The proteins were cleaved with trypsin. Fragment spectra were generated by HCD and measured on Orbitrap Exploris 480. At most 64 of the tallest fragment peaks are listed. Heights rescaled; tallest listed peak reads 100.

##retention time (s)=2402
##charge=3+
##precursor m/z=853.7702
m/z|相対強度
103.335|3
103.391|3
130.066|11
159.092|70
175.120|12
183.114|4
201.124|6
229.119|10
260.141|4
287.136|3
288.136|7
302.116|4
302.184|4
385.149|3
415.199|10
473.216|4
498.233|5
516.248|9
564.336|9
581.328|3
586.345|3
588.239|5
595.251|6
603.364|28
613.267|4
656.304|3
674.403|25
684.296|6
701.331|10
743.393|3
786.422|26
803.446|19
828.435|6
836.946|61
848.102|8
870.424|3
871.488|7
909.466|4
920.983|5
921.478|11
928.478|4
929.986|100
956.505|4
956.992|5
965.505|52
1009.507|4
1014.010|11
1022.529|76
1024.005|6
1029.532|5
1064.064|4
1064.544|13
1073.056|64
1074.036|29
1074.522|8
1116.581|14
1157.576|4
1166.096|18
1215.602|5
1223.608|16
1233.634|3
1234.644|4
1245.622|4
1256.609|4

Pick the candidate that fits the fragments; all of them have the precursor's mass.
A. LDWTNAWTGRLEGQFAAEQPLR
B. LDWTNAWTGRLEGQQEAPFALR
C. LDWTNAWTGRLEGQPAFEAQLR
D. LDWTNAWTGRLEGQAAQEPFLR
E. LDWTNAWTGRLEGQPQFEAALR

It is B, LDWTNAWTGRLEGQQEAPFALR. Matched b and y ions by option: 16 for A, 19 for B, 15 for C, 15 for D and 15 for E.

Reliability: secure, 99%
Marked peaks: 175.120 [y1], 603.364 [y5], 302.184 [y5²⁺], 674.403 [y6], 803.446 [y7], 1116.581 [y10], 1245.622 [y11], 786.422 [y14²⁺], 836.946 [y15²⁺], 929.986 [y16²⁺], 965.505 [y17²⁺], 1022.529 [y18²⁺], 1073.056 [y19²⁺], 1166.096 [y20²⁺], 1223.608 [y21²⁺], 229.119 [b2], 415.199 [b3], 516.248 [b4], 701.331 [b6], 586.345 [y5-NH3], 828.435 [y15-NH3²⁺], 920.983 [y16-H2O²⁺], 921.478 [y16-NH3²⁺], 956.505 [y17-H2O²⁺], 956.992 [y17-NH3²⁺], 1014.010 [y18-NH3²⁺], 1064.544 [y19-NH3²⁺], 1157.576 [y20-NH3²⁺], 498.233 [b4-H2O], 613.267 [b5-NH3], 684.296 [b6-NH3], 870.424 [b15-NH3²⁺], 201.124 [a2], 848.102 [prec-NH3³⁺], 260.141 [int(WT-CO)], 287.136 [int(TNA)], 288.136 [int(WT)], 302.116 [int(DW)], 473.216 [int(WTNA)], 159.092 [Imm-W]